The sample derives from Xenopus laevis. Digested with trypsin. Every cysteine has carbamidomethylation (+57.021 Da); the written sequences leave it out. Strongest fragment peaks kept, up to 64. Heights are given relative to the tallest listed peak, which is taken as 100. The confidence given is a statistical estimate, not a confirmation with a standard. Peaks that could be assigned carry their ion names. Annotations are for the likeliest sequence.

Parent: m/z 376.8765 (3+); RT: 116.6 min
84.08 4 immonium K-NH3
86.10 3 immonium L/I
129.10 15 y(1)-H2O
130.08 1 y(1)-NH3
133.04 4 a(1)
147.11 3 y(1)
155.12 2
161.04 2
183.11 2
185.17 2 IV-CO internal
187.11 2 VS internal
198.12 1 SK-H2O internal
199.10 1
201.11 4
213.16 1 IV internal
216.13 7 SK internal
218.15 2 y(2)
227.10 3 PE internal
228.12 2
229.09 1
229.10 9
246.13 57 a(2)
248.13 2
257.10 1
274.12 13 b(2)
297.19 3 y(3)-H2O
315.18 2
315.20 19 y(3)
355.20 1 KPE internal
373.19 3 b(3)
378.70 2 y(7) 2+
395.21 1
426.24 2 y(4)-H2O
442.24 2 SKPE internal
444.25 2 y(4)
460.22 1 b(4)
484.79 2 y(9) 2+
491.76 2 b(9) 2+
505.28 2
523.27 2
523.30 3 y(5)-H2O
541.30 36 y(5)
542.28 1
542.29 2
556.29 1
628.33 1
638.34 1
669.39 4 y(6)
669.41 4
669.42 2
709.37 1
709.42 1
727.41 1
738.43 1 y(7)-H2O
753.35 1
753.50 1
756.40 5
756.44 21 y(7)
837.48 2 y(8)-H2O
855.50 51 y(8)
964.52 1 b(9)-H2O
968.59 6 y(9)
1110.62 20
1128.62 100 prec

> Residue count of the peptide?
Residues: 10.

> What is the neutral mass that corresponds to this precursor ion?
Neutral mass: 1127.608 Da; formula: (m/z − 1.00728) × 3.

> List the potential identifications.
CIVSKPEPAK
Posterior probability: 99%

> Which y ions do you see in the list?
y1, y2, y3, y4, y5, y6, y7, y8 and y9.